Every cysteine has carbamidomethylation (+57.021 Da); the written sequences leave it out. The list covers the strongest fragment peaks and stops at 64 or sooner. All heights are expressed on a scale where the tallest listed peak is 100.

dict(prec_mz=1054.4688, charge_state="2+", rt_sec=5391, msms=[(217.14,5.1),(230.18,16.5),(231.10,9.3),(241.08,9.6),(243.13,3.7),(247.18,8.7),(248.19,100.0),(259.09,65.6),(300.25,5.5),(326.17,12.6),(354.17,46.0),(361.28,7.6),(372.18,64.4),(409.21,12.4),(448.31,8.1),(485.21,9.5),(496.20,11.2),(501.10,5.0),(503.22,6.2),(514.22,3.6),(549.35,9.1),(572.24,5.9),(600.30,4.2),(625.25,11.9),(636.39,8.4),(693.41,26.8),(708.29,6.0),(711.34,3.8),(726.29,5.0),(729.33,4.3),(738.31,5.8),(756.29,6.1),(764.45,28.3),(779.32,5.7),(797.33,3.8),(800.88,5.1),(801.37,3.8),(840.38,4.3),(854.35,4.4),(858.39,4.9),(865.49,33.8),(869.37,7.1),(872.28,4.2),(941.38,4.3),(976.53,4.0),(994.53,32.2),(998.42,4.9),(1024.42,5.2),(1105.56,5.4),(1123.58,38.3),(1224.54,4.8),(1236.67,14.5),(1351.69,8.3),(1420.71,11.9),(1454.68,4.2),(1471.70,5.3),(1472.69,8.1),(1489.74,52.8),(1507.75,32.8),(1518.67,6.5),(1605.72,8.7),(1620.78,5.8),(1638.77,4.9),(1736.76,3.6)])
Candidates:
1) EELMSS(ph)DLEETAGSTSIPK(+4)	75%
2) EELMS(ph)SDLEETAGSTSIPK(+4)	20%
Same sequence; the site is what is uncertain.
Peaks accounted for, assuming the first:
248.19 y2
361.28 y3
448.31 y4
549.35 y5
636.39 y6
693.41 y7
764.45 y8
865.49 y9
994.53 y10
1123.58 y11
1236.67 y12
1351.69 y13
1605.72 y15
1736.76 y16
259.09 b2
372.18 b3
503.22 b4
872.28 b7
230.18 y2-H2O
976.53 y10-H2O
1105.56 y11-H2O
1420.71 y14-H3PO4
1507.75 y15-H3PO4
1638.77 y16-H3PO4
241.08 b2-H2O
354.17 b3-H2O
485.21 b4-H2O
572.24 b5-H2O
231.10 a2
243.13 int(EL)
501.10 int(MSS(ph)D)

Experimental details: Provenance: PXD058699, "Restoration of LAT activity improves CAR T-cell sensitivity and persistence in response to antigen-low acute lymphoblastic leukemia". The sample under study is from Homo sapiens. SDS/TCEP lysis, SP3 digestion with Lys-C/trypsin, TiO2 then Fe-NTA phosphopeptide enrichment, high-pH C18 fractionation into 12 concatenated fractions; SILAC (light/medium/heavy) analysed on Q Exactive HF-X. Recorded for this sample: strain: Jurkat (CD22BBz CAR clone) co-incubated with NALM6; material: cells; time: 15 min co-incubation; extract: phosphopeptides (TiO2 and Fe-NTA enrichment); fraction: high pH fraction 5. Protease: trypsin. Spectra from Q Exactive HF-X, fragmentation method HCD.